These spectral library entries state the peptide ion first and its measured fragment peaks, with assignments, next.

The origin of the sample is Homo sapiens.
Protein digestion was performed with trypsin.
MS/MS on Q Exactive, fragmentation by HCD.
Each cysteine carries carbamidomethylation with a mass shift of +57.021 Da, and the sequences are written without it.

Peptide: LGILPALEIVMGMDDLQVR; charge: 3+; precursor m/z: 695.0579
147.103 [100]
149.082 [47]
166.089 [13]
167.096 [6]
169.099 [5]
171.115 [7] [b2]
175.120 [15] [y1]
185.120 [14]
187.100 [10]
189.073 [6]
203.130 [35]
205.109 [18]
221.141 [17]
223.122 [12]
231.065 [9]
239.769 [5]
243.132 [6]
277.173 [5]
284.198 [20] [b3]
297.156 [6]
402.250 [10] [y3]
411.226 [17] [int PALE]
515.327 [17] [y4]
524.308 [20] [int PALEI]
565.370 [7] [b6]
623.393 [8]
630.355 [13] [y5]
710.388 [11]
745.387 [32] [y6]
793.464 [9]
807.514 [30]
849.502 [7]
876.434 [22] [y7]
910.502 [13]
920.572 [9] [b9]
933.457 [78] [y8]
1002.565 [10]
1003.046 [8]
1064.496 [43] [y9]
1163.544 [11] [y10]
Confidence in the match: secure, 99%